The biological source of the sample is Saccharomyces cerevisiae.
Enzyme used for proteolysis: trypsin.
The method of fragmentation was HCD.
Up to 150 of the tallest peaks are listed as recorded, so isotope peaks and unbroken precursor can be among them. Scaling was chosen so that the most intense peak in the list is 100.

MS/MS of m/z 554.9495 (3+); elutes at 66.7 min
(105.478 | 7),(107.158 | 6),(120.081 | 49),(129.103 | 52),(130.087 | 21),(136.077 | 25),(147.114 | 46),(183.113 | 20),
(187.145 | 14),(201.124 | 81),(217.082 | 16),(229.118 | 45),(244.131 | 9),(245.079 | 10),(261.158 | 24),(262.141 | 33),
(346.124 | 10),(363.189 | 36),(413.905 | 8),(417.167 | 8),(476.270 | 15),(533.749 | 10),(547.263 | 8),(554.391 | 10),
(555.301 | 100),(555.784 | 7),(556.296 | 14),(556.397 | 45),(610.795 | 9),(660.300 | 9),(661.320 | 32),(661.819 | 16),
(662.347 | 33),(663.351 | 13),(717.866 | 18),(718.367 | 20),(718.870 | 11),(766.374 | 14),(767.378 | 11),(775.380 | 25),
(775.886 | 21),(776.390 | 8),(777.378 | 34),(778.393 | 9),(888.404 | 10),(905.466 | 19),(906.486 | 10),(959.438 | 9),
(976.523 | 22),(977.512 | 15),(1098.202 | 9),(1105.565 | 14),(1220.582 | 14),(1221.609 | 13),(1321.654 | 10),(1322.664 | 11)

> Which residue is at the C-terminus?
Residue: lysine (K).

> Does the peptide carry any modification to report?
No, there is none to report.

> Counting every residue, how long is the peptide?
Length: 14 residues.

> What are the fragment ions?
- 147.114: y1 +K
- 262.141: y2 +D
- 363.189: y3 +T
- 476.270: y4 +L
- 662.347: y5 +W
- 777.378: y6 +D
- 905.466: y7 +K
- 976.523: y8 +A
- 1105.565: y9 +E
- 1220.582: y10 +D
- 610.795: y10 2+
- 1321.654: y11 +T
- 661.320: y11 2+
- 717.866: y12 2+ +L
- 775.380: y13 2+ +D
- 229.118: b2 +ID
- 129.103: y1-H2O
- 130.087: y1-NH3
- 244.131: y2-H2O
- 766.374: y13-H2O 2+
- 201.124: a2
- 217.082: internal-TD
- 245.079: internal-DE
- 346.124: internal-TDE
- 661.819: y11 2+ isotope
- 663.351: y5 isotope
- 718.367: y12 2+ isotope
- 718.870: y12 2+ 2nd isotope
- 775.886: y13 2+ isotope
- 776.390: y13 2+ 2nd isotope
- 1322.664: y11 isotope

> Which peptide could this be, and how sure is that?
IDLTDEAKDWLTDK 0.99

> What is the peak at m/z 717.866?
Ion y12 2+ is the peak at m/z 717.866: the last 12 residues (LTDEAKDWLTDK), charge 2+.